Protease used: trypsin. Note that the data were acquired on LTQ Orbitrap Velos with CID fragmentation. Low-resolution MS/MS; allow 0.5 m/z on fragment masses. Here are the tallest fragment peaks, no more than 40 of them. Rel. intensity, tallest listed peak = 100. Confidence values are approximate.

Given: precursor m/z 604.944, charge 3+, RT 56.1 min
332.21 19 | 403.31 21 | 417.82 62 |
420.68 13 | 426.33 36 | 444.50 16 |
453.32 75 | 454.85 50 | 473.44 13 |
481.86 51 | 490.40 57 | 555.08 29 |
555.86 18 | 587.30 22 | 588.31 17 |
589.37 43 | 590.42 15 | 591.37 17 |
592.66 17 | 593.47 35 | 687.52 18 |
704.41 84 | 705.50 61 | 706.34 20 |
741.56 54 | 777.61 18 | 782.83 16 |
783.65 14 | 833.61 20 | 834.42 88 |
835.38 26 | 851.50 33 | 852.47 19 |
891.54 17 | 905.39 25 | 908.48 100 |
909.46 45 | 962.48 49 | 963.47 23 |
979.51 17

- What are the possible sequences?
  {"IQDSFNEAGFDWAGQK": "confident, 99%"}

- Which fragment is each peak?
  y3+ +GQK = 332.21, y4+ +A = 403.31, y5+ +W = 589.37, y6+ +D = 704.41, y7+ +F = 851.50, y8+ +G = 908.48, y8++ = 454.85, y9+ +A = 979.51, y9++ = 490.40, b5+ = 591.37, b7+ +NE = 834.42, b8+ +A = 905.39, b8++ = 453.32, b9+ +G = 962.48, b9++ = 481.86, b13++ = 741.56, y14-H2O++ = 777.61, b8-H2O++ = 444.50, y7++ or b4-H2O+ = 426.33, y5+ isotope = 590.42, b7+ isotope = 835.38, y7+ isotope = 852.47, y8+ isotope = 909.46, b9+ isotope = 963.47

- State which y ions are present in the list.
  y3, y4, y5, y6, y7, y8 and y9.